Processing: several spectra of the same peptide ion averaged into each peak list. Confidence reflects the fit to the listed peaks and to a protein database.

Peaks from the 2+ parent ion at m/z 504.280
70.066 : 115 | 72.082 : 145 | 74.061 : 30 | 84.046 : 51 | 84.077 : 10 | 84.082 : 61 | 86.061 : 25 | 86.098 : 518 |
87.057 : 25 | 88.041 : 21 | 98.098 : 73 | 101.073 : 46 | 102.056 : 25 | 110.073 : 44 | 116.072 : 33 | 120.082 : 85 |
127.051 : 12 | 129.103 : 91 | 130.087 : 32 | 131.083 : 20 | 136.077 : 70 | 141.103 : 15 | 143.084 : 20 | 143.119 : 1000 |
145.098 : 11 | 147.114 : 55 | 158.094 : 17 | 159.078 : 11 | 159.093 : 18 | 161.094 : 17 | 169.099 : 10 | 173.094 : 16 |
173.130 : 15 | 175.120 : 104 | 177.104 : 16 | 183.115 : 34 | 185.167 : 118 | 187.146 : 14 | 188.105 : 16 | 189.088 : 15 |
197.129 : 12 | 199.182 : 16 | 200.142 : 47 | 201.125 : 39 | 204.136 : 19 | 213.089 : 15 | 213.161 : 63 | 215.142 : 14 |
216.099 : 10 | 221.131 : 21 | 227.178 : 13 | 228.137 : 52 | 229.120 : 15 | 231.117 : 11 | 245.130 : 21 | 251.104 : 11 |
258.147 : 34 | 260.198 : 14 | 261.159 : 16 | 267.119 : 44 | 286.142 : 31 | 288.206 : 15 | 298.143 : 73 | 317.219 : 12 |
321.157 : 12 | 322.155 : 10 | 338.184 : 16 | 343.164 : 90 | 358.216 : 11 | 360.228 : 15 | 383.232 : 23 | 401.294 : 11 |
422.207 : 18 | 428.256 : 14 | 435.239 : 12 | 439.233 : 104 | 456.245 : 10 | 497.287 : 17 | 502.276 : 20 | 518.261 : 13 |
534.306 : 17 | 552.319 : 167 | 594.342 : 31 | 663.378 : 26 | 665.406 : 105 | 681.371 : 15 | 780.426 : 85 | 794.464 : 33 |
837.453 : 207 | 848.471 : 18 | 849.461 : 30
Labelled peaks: 175.120 y1, 338.184 y2, 439.233 y3, 552.319 y4, 665.406 y5, 780.426 y6, 837.453 y7, 228.137 b2, 343.164 b3, 456.245 b4, 158.094 y1-NH3, 321.157 y2-NH3, 422.207 y3-NH3, 534.306 y4-H2O, 143.119 a1, 200.142 a2, 428.256 a4, 187.146 internal IT-CO, 197.129 internal IT-H2O, 199.182 internal II-CO, 201.125 internal DI-CO, 215.142 internal IT, 227.178 internal II, 229.120 internal DI, 286.142 internal GDI, 74.061 imm(T), 86.098 imm(L/I), 88.041 imm(D), 136.077 imm(Y)
Peptide call: [Carbamidomethyl]-LGDIITYR
ID confidence: high
Monoisotopic mass: 1006.5447 Da; From protein: Peptidase B (pepB, P37095); Species: Escherichia coli; Order not shown by the fragments: none

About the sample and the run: The biological source of the sample is Escherichia coli. Fragmentation mode: HCD.